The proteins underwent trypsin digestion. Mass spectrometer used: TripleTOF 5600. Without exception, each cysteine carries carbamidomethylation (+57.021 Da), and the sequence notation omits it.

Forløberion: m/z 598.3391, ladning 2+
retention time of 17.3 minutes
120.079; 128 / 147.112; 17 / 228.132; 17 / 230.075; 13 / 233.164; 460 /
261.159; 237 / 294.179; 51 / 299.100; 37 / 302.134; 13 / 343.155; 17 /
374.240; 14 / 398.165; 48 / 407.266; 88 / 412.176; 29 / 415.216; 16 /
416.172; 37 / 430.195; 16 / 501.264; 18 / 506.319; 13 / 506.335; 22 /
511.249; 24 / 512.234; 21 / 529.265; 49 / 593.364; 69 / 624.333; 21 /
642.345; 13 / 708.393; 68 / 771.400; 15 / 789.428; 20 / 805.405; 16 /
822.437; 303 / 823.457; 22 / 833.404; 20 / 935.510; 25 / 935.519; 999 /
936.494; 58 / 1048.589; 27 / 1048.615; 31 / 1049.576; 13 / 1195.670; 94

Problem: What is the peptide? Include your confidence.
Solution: FIINDSVLFK (firm, 99%)

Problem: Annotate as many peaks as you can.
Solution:
120.079	imm. F
147.112	y1
228.132	int(IN)
230.075	int(ND)
233.164	a2
261.159	b2
294.179	y2
302.134	int(DSV)
374.240	b3
407.266	y3
415.216	int(DSVL)
430.195	int(INDS)
506.335	y4
593.364	y5
708.393	y6
771.400	b7-H2O
789.428	b7
805.405	y7-NH3
822.437	y7
935.519	y8
1048.615	y9
1049.576	b9
1195.670	precursor

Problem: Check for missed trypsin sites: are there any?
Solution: No site was missed.